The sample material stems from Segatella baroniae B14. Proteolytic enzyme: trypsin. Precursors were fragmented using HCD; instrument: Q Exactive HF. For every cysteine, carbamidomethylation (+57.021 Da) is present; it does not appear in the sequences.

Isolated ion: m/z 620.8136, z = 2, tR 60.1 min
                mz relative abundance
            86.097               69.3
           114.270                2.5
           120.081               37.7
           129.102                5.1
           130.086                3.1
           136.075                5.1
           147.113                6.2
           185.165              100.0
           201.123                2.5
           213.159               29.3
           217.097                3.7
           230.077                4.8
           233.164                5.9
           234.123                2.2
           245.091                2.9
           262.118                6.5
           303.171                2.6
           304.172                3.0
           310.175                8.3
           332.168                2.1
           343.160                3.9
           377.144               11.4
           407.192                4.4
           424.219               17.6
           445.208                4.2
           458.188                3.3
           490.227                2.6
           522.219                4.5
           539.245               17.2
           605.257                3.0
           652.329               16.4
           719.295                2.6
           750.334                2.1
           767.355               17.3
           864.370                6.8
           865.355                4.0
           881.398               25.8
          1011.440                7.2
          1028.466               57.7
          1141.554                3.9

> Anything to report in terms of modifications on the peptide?
No.

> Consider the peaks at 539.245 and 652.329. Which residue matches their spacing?
The observed gap, 113.084, agrees with the residue mass of leucine or isoleucine (L/I), 113.084.

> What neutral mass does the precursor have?
That works out to 1239.613 Da: (m/z − 1.00728) × 2.

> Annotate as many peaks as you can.
y1: 147.113
y2: 310.175
y3: 424.219
y4: 539.245
y5: 652.329
y6: 767.355
y7: 881.398
y8: 1028.466
y9: 1141.554
b2: 213.159
y1-H2O: 129.102
y1-NH3: 130.086
y3-NH3: 407.192
y4-NH3: 522.219
y6-NH3: 750.334
y7-NH3: 864.370
y8-NH3: 1011.440
a2: 185.165
int(ND): 230.077
int(FN-CO): 234.123
int(FN): 262.118
int(NDL): 343.160
int(FND): 377.144
int(NDLD): 458.188
int(IFND): 490.227
imm. L/I: 86.097
imm. F: 120.081
imm. Y: 136.075

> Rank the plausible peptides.
VIFNDLDNYK - 99%